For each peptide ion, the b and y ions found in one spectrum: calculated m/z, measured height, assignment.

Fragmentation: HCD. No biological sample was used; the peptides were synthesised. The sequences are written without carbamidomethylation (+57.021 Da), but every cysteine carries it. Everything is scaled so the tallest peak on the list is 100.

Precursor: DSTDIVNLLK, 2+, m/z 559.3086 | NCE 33
147.1128	29 <y1>,
203.0663	33 <b2>,
260.1969	25 <y2>,
304.1139	7 <b3>,
350.2418	3 <y6(2+)>,
373.2809	16 <y3>,
419.1409	23 <b4>,
458.2791	3 <y8(2+)>,
487.3239	47 <y4>,
532.2249	4 <b5>,
586.3923	100 <y5>,
699.4763	66 <y6>,
814.5033	92 <y7>,
858.4203	2 <b8>,
915.5510	42 <y8>

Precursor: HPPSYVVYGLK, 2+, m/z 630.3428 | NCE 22
147.1128	2 <y1>,
235.1190	11 <b2>,
513.2869	2 <y9(2+)>,
561.8134	100 <y10(2+)>,
1000.4887	1 <b9>,
1025.5667	14 <y9>,
1113.5728	2 <b10>,
1122.6194	9 <y10>

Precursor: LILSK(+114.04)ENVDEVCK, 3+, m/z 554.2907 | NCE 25
147.1128	2 <y1>,
227.1754	25 <b2>,
307.1435	6 <y2>,
340.2595	2 <b3>,
406.2119	3 <y3>,
535.2545	4 <y4>,
617.7902	13 <y9(2+)>,
650.2814	19 <y5>,
661.3063	27 <y10(2+)>,
717.8483	100 <y11(2+)>,
749.3498	5 <y6>,
774.3903	9 <y12(2+)>,
863.3928	5 <y7>,
912.5149	1 <b7>,
992.4354	6 <y8>

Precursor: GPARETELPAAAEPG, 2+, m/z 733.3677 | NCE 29
173.0921	100 <y2>,
302.1347	3 <y3>,
427.7220	1 <b8(2+)>,
476.2484	5 <b9(2+)>,
511.7669	10 <b10(2+)>,
547.2855	19 <b11(2+)>,
582.8040	14 <b12(2+)>,
612.2988	4 <y7>,
647.3253	6 <b13(2+)>,
741.3526	4 <b7>,
854.4254	13 <y9>,
1022.5266	3 <b10>,
1093.5636	4 <b11>,
1164.6007	6 <b12>,
1293.6433	31 <b13>

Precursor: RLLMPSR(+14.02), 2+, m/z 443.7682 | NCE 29
189.1346	100 <y1>,
270.1924	8 <b2>,
276.1666	2 <y2>,
373.2194	33 <y3>,
383.2765	17 <b3>,
504.2599	27 <y4>,
514.3170	78 <b4>,
617.3439	81 <y5>,
698.4018	72 <b6>,
730.4280	90 <y6>

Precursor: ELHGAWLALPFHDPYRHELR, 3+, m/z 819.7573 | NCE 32
175.1190	21 <y1>,
288.2030	30 <y2>,
380.1928	29 <b3>,
437.2143	8 <b4>,
485.7645	48 <y7(2+)>,
508.2514	13 <b5>,
554.3045	9 <y4>,
611.8074	8 <y9(2+)>,
694.3307	6 <b6>,
733.8680	23 <y11(2+)>,
790.4100	18 <y12(2+)>,
825.9286	26 <y13(2+)>,
882.4706	33 <y14(2+)>,
970.5217	25 <y7>,
975.5103	46 <y15(2+)>,
1011.0289	23 <y16(2+)>,
1039.5396	100 <y17(2+)>

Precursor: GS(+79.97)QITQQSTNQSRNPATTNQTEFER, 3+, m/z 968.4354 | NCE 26
175.1190	5 <y1>,
304.1616	2 <y2>,
353.0857	3 <b3>,
451.2299	11 <y3>,
466.1697	4 <b4>,
580.2725	6 <y4>,
647.3071	18 <y11(2+)>,
681.3203	7 <y5>,
782.3792	9 <y13(2+)>,
809.3788	5 <y6>,
825.8951	20 <y14(2+)>,
889.9244	16 <y15(2+)>,
923.4218	9 <y7>,
940.4183	2 <b17(2+)>,
946.9459	18 <y16(2+)>,
997.4697	26 <y17(2+)>,
1024.4694	17 <y8>,
1040.9857	69 <y18(2+)>,
1105.0150	60 <y19(2+)>,
1125.5171	20 <y9>,
1169.0443	41 <y20(2+)>,
1196.5542	4 <y10>,
1219.5682	100 <y21(2+)>,
1276.1102	17 <y22(2+)>,
1293.6069	14 <y11>,
1407.6499	4 <y12>

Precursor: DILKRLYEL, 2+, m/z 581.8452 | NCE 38
132.1019	32 <y1>,
229.1183	32 <b2>,
411.2476	7 <y6(2+)>,
467.7896	14 <y7(2+)>,
516.2979	9 <b8(2+)>,
626.3984	11 <b5>,
693.3930	27 <y5>,
821.4880	95 <y6>,
902.5458	7 <b7>,
934.5720	100 <y7>,
1031.5884	9 <b8>

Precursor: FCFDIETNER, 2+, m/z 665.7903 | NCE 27
175.1190	3 <y1>,
304.1616	2 <y2>,
308.1064	61 <b2>,
418.2045	4 <y3>,
455.1747	4 <b3>,
512.2407	1 <y8(2+)>,
519.2521	15 <y4>,
570.2017	11 <b4>,
592.2560	12 <y9(2+)>,
648.2947	37 <y5>,
683.2858	3 <b5>,
761.3788	22 <y6>,
812.3284	1 <b6>,
876.4058	42 <y7>,
1023.4742	100 <y8>,
1183.5048	5 <y9>